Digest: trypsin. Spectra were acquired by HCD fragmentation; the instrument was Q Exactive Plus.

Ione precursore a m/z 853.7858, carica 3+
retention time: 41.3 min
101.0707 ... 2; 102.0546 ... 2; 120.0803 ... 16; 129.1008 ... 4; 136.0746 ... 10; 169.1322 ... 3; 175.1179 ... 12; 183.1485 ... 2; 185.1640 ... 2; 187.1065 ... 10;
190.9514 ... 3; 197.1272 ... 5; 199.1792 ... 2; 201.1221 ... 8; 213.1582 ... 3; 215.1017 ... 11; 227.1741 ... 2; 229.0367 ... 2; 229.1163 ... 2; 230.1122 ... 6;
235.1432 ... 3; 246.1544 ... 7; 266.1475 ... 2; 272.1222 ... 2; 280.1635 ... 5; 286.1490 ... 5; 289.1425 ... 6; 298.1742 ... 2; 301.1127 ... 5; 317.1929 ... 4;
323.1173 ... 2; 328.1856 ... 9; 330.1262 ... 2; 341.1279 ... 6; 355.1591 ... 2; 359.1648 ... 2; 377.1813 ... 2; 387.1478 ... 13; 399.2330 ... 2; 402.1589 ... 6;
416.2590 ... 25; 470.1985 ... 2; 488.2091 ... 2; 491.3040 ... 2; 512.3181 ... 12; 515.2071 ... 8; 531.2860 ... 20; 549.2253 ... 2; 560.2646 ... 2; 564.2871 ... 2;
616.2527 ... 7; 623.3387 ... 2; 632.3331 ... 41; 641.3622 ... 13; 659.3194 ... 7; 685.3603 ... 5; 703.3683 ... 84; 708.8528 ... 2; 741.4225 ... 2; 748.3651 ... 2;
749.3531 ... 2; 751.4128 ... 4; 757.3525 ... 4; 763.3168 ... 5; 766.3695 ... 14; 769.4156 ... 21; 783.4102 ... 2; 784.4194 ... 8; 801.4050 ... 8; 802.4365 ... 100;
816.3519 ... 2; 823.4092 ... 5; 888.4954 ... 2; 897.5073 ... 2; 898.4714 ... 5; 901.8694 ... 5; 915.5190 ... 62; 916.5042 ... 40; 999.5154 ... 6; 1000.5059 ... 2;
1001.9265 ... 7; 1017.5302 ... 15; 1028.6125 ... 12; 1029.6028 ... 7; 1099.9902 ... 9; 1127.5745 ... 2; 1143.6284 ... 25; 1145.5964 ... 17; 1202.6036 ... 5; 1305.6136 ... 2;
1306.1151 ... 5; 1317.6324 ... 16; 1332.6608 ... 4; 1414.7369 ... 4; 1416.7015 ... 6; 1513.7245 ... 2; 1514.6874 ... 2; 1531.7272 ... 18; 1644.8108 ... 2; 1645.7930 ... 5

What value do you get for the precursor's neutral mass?
2558.336 Da [(m/z − 1.00728) × 3].

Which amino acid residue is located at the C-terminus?
The residue is arginine (R).

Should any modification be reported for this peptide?
No modifications to list.

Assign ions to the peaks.
y1 (175.1179); y2 (246.1544); y3 (317.1929); y4 (416.2590); y5 (531.2860); y5++ (266.1475); y6 (632.3331); y7 (703.3683); y8 (802.4365); y9 (915.5190); y10 (1028.6125); y11 (1143.6284); y14 (1414.7369); b2 (286.1490); b3 (399.2330); b4 (512.3181); b5 (641.3622); b6 (769.4156); b8 (1017.5302); b9 (1145.5964); b10 (1202.6036); b11 (1317.6324); b11++ (659.3194); b12 (1416.7015); b12++ (708.8528); b13 (1531.7272); b13++ (766.3695); b14 (1644.8108); y7-H2O (685.3603); y8-H2O (784.4194); y9-H2O (897.5073); b7-H2O (898.4714); b8-H2O (999.5154); b8-NH3 (1000.5059); b9-H2O (1127.5745); b9-H2O++ (564.2871); b13-H2O (1513.7245); a1 (102.0546); a6 (741.4225); internal-LV-CO (185.1640); internal-DV-CO (187.1065); internal-IL-CO (199.1792); internal-DI-CO (201.1221); internal-LV (213.1582); internal-DV (215.1017); internal-IL (227.1741); internal-DI (229.1163); internal-TQ (230.1122); internal-GDV (272.1222); internal-QGD (301.1127); internal-VDI (328.1856); internal-DVD (330.1262); internal-QFT (377.1813); internal-GDVD (387.1478); internal-TQGD (402.1589); Q immonium (101.0707); F immonium (120.0803)

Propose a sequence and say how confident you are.
  ERILEQFTQGDVDILVATDVAAR [secure, 99%]

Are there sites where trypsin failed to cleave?
1 skipped, after R2.

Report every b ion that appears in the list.
b2, b3, b4, b5, b6, b8, b9, b10, b11, b12, b13 and b14.

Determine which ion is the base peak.
You are looking at y8 at m/z 802.4365, which corresponds to the last 8 residues (VATDVAAR), charge 1+.

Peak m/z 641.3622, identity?
At m/z 641.3622 the ion is b5, which denotes the first 5 residues (ERILE), charge 1+.